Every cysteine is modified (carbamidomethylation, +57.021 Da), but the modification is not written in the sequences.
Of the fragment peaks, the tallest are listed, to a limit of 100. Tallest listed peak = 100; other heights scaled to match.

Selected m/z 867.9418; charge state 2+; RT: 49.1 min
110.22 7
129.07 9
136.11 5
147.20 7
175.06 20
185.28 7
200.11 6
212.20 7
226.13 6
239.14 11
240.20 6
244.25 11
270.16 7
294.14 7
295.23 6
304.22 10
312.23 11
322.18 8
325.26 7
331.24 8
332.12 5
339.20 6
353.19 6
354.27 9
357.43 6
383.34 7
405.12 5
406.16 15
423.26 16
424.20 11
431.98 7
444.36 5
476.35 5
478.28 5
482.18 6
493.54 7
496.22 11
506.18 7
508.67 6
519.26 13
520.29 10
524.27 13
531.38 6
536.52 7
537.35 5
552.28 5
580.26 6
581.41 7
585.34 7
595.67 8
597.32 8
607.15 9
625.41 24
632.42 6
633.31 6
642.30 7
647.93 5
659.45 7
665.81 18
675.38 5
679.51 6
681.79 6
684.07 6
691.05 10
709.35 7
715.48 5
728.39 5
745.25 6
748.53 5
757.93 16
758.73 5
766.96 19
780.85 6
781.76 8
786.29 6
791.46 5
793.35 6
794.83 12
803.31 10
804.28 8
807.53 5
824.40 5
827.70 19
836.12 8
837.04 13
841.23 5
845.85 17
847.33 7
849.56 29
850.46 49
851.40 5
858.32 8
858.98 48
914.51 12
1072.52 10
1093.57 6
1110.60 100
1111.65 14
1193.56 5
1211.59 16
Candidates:
1) MAPSHTPVSPAYLAHR, probability 0.99
PTMs: none
Mass error: +1.1 ppm
Backbone bonds with an ion: 8 of 15
Protein: YomR (SPN3US_0168, G5DER1)
Protein's organism: Salmonella phage
Stretches of unproven order: M1-A2, P3-H5, P7-V8, P10-A11, Y12-L13, H15-R16
Fragment ions: y2 (312.23); y3 (383.34); y5 (659.45); y7 (827.70); y8 (914.51); y10 (1110.60); y11 (1211.59); y14(2+) (766.96); b5 (524.27); b6 (625.41); y2-H2O (294.14); y4-H2O (478.28); y5-NH3 (642.30); y10-NH3 (1093.57); b5-H2O (506.18); b6-H2O (607.15); b8-H2O (803.31); y1 or a2 (175.06); y4 or a5 (496.22); precursor-H2O(2+) (858.98); imm. H (110.22); imm. Y (136.11); y10 isotope (1111.65)

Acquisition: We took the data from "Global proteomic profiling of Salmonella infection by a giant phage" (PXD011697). The sample was taken from Salmonella phage SPN3US. Experimental condition: material: cells; medium: M9CA medium with glucose. The enzyme used for digestion was trypsin. The instrument used was Orbitrap Fusion Lumos. Fragment tolerance: 0.5 m/z.